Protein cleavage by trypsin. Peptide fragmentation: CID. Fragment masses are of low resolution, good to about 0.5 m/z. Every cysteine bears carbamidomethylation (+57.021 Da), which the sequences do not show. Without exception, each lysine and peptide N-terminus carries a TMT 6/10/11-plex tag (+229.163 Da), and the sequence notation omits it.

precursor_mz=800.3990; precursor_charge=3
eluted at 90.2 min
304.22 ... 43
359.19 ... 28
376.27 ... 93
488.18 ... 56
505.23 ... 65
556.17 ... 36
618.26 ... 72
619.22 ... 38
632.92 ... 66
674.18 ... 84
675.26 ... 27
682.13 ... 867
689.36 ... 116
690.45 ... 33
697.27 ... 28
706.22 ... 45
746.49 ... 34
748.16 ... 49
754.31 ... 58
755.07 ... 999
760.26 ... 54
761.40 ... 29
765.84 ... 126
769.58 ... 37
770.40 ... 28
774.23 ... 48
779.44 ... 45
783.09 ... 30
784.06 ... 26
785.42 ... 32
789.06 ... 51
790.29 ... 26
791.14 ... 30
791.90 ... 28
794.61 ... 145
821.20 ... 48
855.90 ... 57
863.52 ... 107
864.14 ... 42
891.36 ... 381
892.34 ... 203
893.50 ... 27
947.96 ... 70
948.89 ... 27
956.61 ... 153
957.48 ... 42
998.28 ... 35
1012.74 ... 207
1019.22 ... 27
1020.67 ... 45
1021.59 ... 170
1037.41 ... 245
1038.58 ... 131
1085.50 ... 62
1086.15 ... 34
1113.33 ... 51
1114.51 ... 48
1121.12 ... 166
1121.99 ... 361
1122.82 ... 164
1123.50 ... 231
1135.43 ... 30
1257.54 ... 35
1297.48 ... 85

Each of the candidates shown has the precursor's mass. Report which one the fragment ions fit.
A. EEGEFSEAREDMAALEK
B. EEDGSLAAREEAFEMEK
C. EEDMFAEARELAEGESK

Candidate A: EEGEFSEAREDMAALEK.

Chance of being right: 99%
Ion assignments: 376.27 y1 | 505.23 y2 | 618.26 y3 | 689.36 y4 | 760.26 y5 | 1135.43 y8 | 682.13 y10++ | 863.52 y13++ | 956.61 y15++ | 674.18 b4 | 821.20 b5 | 1037.41 b7 | 632.92 b9++ | 697.27 b10++ | 755.07 b11++ | 855.90 b13++ | 891.36 y6 or b14++ | 1012.74 b16++ or y16-NH3++ | 794.61 p-H2O+++ | 619.22 y3 isotope | 675.26 b4 isotope | 690.45 y4 isotope | 761.40 y5 isotope | 1038.58 b7 isotope